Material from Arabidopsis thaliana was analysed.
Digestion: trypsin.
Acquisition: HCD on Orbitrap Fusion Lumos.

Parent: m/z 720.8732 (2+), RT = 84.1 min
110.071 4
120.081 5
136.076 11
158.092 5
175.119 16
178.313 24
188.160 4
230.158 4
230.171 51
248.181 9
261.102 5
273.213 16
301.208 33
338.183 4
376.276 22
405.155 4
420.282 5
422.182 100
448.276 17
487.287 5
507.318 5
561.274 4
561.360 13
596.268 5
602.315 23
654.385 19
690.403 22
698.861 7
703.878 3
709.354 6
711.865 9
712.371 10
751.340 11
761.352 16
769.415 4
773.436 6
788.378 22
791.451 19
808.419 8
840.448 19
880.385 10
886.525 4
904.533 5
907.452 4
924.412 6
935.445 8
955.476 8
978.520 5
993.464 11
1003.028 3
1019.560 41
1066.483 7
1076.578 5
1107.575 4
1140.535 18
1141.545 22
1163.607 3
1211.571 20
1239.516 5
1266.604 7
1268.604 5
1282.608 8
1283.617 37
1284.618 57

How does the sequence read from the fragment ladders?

Precursor (2+) at m/z 720.8732: neutral mass 1439.732 Da.

y ladder (C-terminus first), start = water + proton (19.018):
y1 175.119: +156.101 = R
y? 422.182: +247.063 = a gap that fits C(+57.02) + S (order open)
y? 751.340: +329.158 = an unresolved gap
y? 880.385: +129.045 = E
y? 993.464: +113.079 = L/I
y? 1140.535: +147.071 = F
Final y -> MH+: 300.20 = A with the terminal +229.16

b series, N-terminal end first, starting from the mass of a proton (1.007):
b1 301.208: +300.201 = A with the terminal +229.16
b2 448.276: +147.068 = F
b3 561.360: +113.084 = L/I
b4 690.403: +129.043 = E
b5 791.451: +101.048 = T
b6 904.533: +113.082 = L/I
b7 1019.560: +115.027 = D
b8 1076.578: +57.018 = G
b9 1163.607: +87.029 = S
Step from the last b ion to MH+ less water: 259.12 = an unresolved gap

Between the cleavages of b 1163.607 and y 175.119, by the precursor mass: 103.02 = C

Matched to (tmt)-AFLETLDGSCR, 1439.728 Da calc. The ladders do not distinguish L from I.

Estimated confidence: high, 99%
Annotated peaks: {"immonium F": 120.08, "y1-NH3": 158.09, "y1": 175.12, "intact tag": 230.17, "y2-NH3": 261.10, "a1": 273.21, "b1": 301.21, "y4-NH3": 405.16, "a2": 420.28, "y4": 422.18, "b2": 448.28, "b3": 561.36, "b4": 690.40, "precursor-H2O++": 711.87, "precursor-H2O++ isotope": 712.37, "y7": 751.34, "b5-H2O": 773.44, "b5": 791.45, "y8": 880.39, "b6-H2O": 886.53, "b6": 904.53, "y9": 993.46, "b7": 1019.56, "b8": 1076.58, "y10": 1140.54, "y10 isotope": 1141.55, "b9": 1163.61}